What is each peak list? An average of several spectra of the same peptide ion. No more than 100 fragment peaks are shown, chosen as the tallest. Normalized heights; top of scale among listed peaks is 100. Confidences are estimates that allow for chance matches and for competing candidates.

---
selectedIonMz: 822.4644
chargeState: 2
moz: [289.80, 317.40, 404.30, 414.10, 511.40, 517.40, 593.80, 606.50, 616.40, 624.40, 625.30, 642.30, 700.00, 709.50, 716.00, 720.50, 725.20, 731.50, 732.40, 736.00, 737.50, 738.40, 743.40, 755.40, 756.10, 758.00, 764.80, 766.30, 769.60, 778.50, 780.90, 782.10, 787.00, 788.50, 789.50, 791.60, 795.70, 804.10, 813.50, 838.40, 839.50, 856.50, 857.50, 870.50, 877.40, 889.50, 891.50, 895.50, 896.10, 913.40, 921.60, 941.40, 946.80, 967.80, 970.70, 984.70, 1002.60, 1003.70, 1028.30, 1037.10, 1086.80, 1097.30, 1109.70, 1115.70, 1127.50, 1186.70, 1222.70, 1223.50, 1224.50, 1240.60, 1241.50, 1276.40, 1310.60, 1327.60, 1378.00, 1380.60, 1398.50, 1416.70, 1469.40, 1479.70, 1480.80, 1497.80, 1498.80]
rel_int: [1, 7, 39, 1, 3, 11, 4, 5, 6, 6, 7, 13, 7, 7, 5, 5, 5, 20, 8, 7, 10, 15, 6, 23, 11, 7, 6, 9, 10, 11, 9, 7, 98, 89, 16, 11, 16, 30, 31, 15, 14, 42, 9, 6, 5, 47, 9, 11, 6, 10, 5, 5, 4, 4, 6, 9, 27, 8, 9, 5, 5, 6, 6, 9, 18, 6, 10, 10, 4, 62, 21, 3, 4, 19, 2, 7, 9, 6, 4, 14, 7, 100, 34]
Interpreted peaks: 404.30 -> y4, 517.40 -> y5, 616.40 -> y6, 731.50 -> y7, 788.50 -> y8, 889.50 -> y9, 1002.60 -> y10, 1115.70 -> y11, 1186.70 -> y12, 593.80 -> y12^2+, 1416.70 -> y14, 642.30 -> b6, 755.40 -> b7, 856.50 -> b8, 913.40 -> b9, 1127.50 -> b11, 1240.60 -> b12, 1327.60 -> b13, 1497.80 -> b15, 511.40 -> b5-H2O, 624.40 -> b6-H2O, 625.30 -> b6-NH3, 737.50 -> b7-H2O, 738.40 -> b7-NH3, 838.40 -> b8-H2O, 895.50 -> b9-H2O, 1109.70 -> b11-H2O, 1222.70 -> b12-H2O, 1310.60 -> b13-NH3, 813.50 -> parent-H2O^2+, 732.40 -> y7 iso1, 789.50 -> y8 iso1, 857.50 -> b8 iso1, 1003.70 -> y10 iso1, 1223.50 -> b12-H2O iso1, 1241.50 -> b12 iso1, 1498.80 -> b15 iso1
Peptide: NITEALLTGDVLSAVK
Probability: 99%
Modified residues: none
Calculated monoisotopic mass: 1642.9142 Da
Matched intensity: 64%
Bond coverage: 12 of 15
Taxon: Schizosaccharomyces pombe
Stretches of unproven order: N1-I2, T3-E4, A14-V15

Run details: The biological source of the sample is Schizosaccharomyces pombe. The experiment used CID for fragmentation. MS2 resolution: low (0.5 m/z tolerance).